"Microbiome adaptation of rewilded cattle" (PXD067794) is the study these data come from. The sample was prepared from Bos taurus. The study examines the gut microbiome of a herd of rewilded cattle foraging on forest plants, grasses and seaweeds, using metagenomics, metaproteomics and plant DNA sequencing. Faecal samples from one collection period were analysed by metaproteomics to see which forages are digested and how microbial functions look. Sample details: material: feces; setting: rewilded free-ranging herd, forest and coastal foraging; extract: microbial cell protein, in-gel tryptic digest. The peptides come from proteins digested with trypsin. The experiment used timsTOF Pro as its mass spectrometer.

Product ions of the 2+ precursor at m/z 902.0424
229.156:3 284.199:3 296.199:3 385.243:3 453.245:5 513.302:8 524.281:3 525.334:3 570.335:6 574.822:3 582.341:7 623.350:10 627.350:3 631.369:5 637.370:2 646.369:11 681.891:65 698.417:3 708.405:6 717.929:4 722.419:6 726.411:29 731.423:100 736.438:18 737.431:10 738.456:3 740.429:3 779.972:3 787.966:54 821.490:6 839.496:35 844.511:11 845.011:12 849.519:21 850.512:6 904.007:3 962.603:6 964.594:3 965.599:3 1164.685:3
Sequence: VTIAQGGVLPNIQAVLLP - 90%
Modifications: none; Chemical formula: C83H143N21O23; Theoretical neutral mass: 1802.0666 Da; Mass error: +2.0 ppm; Bond coverage: 7 of 17; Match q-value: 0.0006; Precursor neutral mass: 1802.070 Da; Termini: one end was not made by the enzyme; Order not fixed by the main ion series: V1-A4, P10-L16, L17-P18
Fragment matches:
229.156 3 y2
284.199 3 internal AVL
296.199 3 b3-H2O
385.243 3 b4
453.245 5 internal PNIQ
513.302 8 b5
524.281 3 internal PNIQA
525.334 3 unknown
570.335 6 b6
574.822 3 unknown
582.341 7 unknown
623.350 10 internal PNIQAV
627.350 3 b7
631.369 5 unknown
637.370 2 unknown
646.369 11 unknown
681.891 65 unknown
698.417 3 a8
708.405 6 b8-H2O
717.929 4 unknown
722.419 6 unknown
726.411 29 b8
731.423 100 unknown
736.438 18 unknown
737.431 10 unknown
738.456 3 unknown
740.429 3 unknown
779.972 3 unknown
787.966 54 unknown
821.490 6 b9-H2O
839.496 35 b9
844.511 11 unknown
845.011 12 unknown
849.519 21 unknown
850.512 6 y8-NH3
904.007 3 unknown
962.603 6 unknown
964.594 3 y9
965.599 3 y9 iso1
1164.685 3 unknown